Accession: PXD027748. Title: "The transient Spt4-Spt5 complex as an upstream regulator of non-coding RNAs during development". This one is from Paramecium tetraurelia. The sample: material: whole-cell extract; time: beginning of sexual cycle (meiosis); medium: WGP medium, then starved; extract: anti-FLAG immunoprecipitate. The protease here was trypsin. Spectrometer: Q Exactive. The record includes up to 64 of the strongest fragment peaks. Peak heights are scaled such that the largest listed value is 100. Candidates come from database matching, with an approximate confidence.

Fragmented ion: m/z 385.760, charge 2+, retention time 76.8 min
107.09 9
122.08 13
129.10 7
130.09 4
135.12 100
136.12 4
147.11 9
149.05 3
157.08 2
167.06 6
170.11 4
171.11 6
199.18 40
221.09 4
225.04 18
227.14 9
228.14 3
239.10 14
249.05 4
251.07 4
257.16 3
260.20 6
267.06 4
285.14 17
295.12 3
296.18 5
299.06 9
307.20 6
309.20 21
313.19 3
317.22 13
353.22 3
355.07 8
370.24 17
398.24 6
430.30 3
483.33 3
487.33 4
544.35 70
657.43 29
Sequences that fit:
1) LLGGLGLK	high
Formula: C36H67N9O9
Monoisotopic mass: 769.5062 Da
Cleavages seen: 7 of 7
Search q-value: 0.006
Measured neutral mass: 769.505 Da
Fragment annotation: 130.09 [y1-NH3], 147.11 [y1], 199.18 [a2], 260.20 [y2], 317.22 [y3], 430.30 [y4], 487.33 [y5], 544.35 [y6], 657.43 [y7]